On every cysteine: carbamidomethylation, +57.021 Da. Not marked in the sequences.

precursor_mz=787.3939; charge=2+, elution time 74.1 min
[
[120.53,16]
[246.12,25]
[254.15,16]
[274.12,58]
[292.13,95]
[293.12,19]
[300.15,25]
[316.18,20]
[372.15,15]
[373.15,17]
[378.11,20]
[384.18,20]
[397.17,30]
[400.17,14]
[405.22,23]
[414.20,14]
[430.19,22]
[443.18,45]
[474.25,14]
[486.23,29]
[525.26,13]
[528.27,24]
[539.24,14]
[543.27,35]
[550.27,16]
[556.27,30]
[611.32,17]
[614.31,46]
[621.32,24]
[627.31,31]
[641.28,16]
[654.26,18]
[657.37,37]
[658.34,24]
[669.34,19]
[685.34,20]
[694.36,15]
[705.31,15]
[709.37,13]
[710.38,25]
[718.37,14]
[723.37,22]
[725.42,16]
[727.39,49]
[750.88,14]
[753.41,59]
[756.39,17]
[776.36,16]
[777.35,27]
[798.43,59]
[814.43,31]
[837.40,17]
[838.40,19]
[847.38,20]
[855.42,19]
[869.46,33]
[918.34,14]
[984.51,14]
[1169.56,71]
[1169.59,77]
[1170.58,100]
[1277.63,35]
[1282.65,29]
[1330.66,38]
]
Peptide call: ISNIDLAAANDAICI
Reliability: 0.85
Alternatives: none in contention
Elemental formula: C66H112N18O24S | Matched intensity: 35% | Measured neutral mass: 1572.773 Da
Fragment matches:
[
[120.53,16] "?"
[246.12,25] "?"
[254.15,16] "?"
[274.12,58] "y2-H2O"
[292.13,95] "y2"
[293.12,19] "?"
[300.15,25] "int. DLA"
[316.18,20] "?"
[372.15,15] "int. AAND"
[373.15,17] "?"
[378.11,20] "?"
[384.18,20] "?"
[397.17,30] "?"
[400.17,14] "?"
[405.22,23] "y3"
[414.20,14] "?"
[430.19,22] "int. SNID"
[443.18,45] "?"
[474.25,14] "?"
[486.23,29] "?"
[525.26,13] "b5-H2O"
[528.27,24] "?"
[539.24,14] "?"
[543.27,35] "b5"
[550.27,16] "?"
[556.27,30] "?"
[611.32,17] "?"
[614.31,46] "?"
[621.32,24] "?"
[627.31,31] "?"
[641.28,16] "?"
[654.26,18] "?"
[657.37,37] "?"
[658.34,24] "?"
[669.34,19] "?"
[685.34,20] "?"
[694.36,15] "?"
[705.31,15] "y6"
[709.37,13] "b7-H2O"
[710.38,25] "b7-NH3"
[718.37,14] "?"
[723.37,22] "?"
[725.42,16] "?"
[727.39,49] "b7"
[750.88,14] "?"
[753.41,59] "?"
[756.39,17] "?"
[776.36,16] "y7"
[777.35,27] "?"
[798.43,59] "b8"
[814.43,31] "?"
[837.40,17] "?"
[838.40,19] "?"
[847.38,20] "y8"
[855.42,19] "?"
[869.46,33] "b9"
[918.34,14] "?"
[984.51,14] "?"
[1169.56,71] "?"
[1169.59,77] "b12"
[1170.58,100] "?"
[1277.63,35] "?"
[1282.65,29] "b13"
[1330.66,38] "?"
]

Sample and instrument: The protease here was trypsin.